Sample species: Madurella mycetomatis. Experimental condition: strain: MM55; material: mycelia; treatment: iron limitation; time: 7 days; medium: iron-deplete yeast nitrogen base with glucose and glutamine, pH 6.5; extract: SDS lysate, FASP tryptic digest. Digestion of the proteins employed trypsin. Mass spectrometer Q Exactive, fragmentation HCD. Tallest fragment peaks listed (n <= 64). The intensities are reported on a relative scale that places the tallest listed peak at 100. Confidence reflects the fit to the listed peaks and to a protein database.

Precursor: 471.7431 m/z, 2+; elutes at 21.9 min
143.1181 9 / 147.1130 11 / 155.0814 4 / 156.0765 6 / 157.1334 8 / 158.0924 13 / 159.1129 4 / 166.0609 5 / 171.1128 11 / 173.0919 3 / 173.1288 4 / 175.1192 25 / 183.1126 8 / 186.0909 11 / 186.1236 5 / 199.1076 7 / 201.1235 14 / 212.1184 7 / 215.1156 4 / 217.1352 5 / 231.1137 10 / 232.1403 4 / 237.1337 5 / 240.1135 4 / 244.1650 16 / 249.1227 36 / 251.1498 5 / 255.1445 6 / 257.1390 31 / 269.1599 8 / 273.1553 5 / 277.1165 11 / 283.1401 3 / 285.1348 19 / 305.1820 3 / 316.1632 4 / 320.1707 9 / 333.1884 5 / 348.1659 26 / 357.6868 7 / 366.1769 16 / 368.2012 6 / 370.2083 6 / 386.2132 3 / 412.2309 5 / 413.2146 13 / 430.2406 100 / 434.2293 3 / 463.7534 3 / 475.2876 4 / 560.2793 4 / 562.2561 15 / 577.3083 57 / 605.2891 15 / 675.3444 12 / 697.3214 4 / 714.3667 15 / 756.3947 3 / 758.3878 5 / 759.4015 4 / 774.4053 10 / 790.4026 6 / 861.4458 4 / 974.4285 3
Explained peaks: 158.0924 [y1-NH3]; 171.1128 [internal PT-CO]; 175.1192 [y1]; 199.1076 [internal PT]; 201.1235 [a2]; 215.1156 [y2-NH3]; 232.1403 [y2]; 237.1337 [internal VH]; 257.1390 [internal HF-CO]; 285.1348 [internal HF]; 316.1632 [y3-NH3]; 333.1884 [y3]; 348.1659 [b3-H2O]; 357.6868 [y6++]; 366.1769 [b3]; 412.2309 [y4-H2O]; 413.2146 [y4-NH3]; 430.2406 [y4]; 560.2793 [y5-NH3]; 577.3083 [y5]; 714.3667 [y6]
Candidate sequences:
* EVHFPTGR - 99%
Chemical formula: C42H63N13O12; Error: -0.3 ppm; Explained intensity: 55%; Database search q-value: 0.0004; Organism: Madurella mycetomatis; Observed mass: 941.472 Da
Likely co-fragmented peptide: FEFEAGKGNEGTK (3+), giving 147.1130 [y1]; 277.1165 [b2]; 305.1820 [y3]; 605.2891 [y6]; 790.4026 [y8]; 861.4458 [y9]